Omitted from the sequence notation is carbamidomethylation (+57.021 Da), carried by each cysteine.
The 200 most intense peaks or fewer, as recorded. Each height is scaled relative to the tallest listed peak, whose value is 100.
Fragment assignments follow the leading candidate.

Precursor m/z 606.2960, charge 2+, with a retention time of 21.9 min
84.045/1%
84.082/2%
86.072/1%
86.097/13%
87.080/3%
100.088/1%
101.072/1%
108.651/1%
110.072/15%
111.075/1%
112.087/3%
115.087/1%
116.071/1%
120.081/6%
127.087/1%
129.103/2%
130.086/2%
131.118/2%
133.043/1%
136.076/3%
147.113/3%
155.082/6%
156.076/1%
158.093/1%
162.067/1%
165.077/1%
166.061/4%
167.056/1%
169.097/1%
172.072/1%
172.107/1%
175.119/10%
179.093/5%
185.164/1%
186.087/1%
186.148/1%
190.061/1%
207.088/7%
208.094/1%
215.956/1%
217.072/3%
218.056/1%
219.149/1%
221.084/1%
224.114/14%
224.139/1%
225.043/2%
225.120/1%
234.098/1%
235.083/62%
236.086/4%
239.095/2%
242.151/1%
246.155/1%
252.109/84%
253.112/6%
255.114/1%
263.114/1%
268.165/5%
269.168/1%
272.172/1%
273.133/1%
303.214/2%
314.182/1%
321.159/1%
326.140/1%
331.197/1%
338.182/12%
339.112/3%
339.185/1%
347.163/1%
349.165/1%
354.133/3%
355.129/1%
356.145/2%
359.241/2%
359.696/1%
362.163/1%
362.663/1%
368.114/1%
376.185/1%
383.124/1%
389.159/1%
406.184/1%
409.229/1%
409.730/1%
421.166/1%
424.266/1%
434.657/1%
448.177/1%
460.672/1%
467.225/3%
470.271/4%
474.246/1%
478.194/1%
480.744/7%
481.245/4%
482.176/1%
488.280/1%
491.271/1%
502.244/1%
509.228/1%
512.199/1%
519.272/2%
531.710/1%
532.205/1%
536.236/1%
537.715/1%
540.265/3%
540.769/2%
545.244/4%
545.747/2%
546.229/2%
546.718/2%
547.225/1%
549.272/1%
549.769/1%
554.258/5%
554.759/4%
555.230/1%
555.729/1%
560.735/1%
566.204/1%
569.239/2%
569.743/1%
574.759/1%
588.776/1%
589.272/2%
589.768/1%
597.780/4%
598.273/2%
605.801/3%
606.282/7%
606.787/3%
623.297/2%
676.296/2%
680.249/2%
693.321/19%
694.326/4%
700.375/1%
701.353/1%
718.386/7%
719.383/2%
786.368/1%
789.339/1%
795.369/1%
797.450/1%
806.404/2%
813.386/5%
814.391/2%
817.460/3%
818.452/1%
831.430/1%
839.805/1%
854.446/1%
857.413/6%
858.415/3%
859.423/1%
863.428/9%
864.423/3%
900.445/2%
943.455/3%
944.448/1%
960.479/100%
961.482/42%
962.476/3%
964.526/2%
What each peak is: y8 (960.479) | b2 (252.109) | b2-NH3 (235.083) | y8+i (961.482) | y5 (693.321) | immonium H (110.072) | a2 (224.114) | immonium L/I (86.097) | y2 (338.182) | y1 (175.119) | y7 (863.428) | y8²⁺ (480.744) | b2+i (253.112) | int(PG) (155.082) | int(PGL) (268.165) | precursor-NH3²⁺ (597.780) | y5+i (694.326) | b2-NH3+i (236.086) | y8²⁺+i (481.245) | y3 (467.225) | y9-H2O²⁺ (540.265) | immonium R-NH3 (112.087) | y8-NH3 (943.455) | immonium Y (136.076) | y6 (806.404) | y5-NH3 (676.296) | int(PEE) (356.145) | y9-H2O²⁺+i (540.769) | b5 (519.272) | immonium E-H2O (84.045) | y1-NH3 (158.093) | b4-NH3 (389.159) | y9²⁺ (549.272) | a2+i (225.120) | y9²⁺+i (549.769) | b3 (349.165) | y2+i (339.185) | a5 (491.271) | b4 (406.184) | b5-NH3 (502.244) | y5²⁺ (347.163) | int(PG-CO) (127.087) | immonium H+i (111.075) | b2-H2O (234.098) | y2-NH3 (321.159) | int(PGL)+i (269.168)
ID: NHPGLPEEYR (prob. 99%)
PTMs: none; Precursor mass error: +3.6 ppm; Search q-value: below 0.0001; Organism: Frankia alni; Precursor neutral mass: 1210.577 Da

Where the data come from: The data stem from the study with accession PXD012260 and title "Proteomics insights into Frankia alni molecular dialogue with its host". In terms of species, the sample is from Frankia alni ACN14a. Sample details: strain: ACN14a. Proteolysis: trypsin. The instrument in this experiment was Q Exactive.